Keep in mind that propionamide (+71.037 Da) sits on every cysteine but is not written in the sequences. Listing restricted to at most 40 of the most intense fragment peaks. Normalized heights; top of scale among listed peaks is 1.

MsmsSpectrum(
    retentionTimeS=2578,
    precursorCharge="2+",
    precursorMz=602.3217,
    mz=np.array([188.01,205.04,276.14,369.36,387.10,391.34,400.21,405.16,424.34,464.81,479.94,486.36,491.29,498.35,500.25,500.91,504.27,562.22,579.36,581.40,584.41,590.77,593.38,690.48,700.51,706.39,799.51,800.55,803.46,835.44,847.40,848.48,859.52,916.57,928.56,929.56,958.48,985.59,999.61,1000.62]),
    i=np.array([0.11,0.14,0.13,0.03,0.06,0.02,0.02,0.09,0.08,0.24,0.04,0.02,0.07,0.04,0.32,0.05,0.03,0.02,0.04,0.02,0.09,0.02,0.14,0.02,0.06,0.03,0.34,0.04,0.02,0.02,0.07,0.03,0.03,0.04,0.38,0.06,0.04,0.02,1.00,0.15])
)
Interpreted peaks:
y1	205.04
y2	276.14
y3	405.16
y4	504.27
y6	706.39
y7	835.44
b3	369.36
b4	498.35
b6	700.51
b7	799.51
b8	928.56
b8(2+)	464.81
b9	999.61
b9(2+)	500.25
y1-NH3	188.01
y4-H2O	486.36
y8-H2O	916.57
b5-H2O	581.40
precursor-H2O(2+)	593.38
b7 isotope	800.55
b8 isotope	929.56
b9 isotope	1000.62
Top candidate: RIVETTVEAW (confidence 99%)
Modified residues: none
Molecular formula: C54H86N14O17
Calculated monoisotopic mass: 1202.6295 Da
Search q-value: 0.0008

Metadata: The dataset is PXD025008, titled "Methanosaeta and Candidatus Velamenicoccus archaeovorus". The sample: run type: fraction series; organism: Methanosaeta and Candidatus Velamenicoccus archaeovorus (enrichment culture); material: cells; medium: methanogenic medium with limonene as carbon source; extract: 10 000 S pellet (10kS cells); fraction: gel slice 10. The digest was prepared with trypsin. The mass spectrometer used was LTQ Orbitrap Velos, with CID as the fragmentation method. Expect fragment mass errors of up to 0.5 m/z.